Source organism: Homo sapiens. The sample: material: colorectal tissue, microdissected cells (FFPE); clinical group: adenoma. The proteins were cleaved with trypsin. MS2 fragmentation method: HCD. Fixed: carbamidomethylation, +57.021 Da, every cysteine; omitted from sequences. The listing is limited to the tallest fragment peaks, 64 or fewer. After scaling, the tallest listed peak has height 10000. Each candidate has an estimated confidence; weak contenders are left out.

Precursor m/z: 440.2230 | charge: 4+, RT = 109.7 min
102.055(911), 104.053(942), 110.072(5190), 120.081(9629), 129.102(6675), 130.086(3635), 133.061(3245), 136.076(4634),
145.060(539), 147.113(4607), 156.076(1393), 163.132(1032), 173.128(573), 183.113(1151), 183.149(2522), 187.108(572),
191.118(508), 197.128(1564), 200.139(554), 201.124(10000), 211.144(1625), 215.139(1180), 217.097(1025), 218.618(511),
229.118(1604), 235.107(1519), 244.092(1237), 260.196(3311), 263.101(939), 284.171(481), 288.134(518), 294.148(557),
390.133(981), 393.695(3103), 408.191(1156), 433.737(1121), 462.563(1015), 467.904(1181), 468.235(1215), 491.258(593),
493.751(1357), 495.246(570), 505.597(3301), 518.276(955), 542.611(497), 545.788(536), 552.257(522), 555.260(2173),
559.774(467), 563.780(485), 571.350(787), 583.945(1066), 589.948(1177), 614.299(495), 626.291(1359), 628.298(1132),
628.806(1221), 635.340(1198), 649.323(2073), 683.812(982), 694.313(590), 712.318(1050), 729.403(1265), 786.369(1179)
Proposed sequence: DQLRQMSIHMEELK
Probability: 99%
Modified residues: none; Chemical formula: C73H124N22O24S2; Precursor mass error: +1.6 ppm; Bonds covered: 8 of 13; From protein: Golgin subfamily B member 1 (GOLGB1, Q14789); Species: Homo sapiens
Assigned peaks: 102.055 -> immonium E, 104.053 -> immonium M, 110.072 -> immonium H, 129.102 -> y1-H2O, 130.086 -> y1-NH3, 147.113 -> y1, 244.092 -> b2, 260.196 -> y2, 390.133 -> internal MEE, 393.695 -> y6²⁺, 467.904 -> y11³⁺, 468.235 -> y11³⁺ iso1, 493.751 -> y8²⁺, 505.597 -> y12³⁺, 518.276 -> y4, 614.299 -> y10-H2O²⁺, 649.323 -> y5, 786.369 -> y6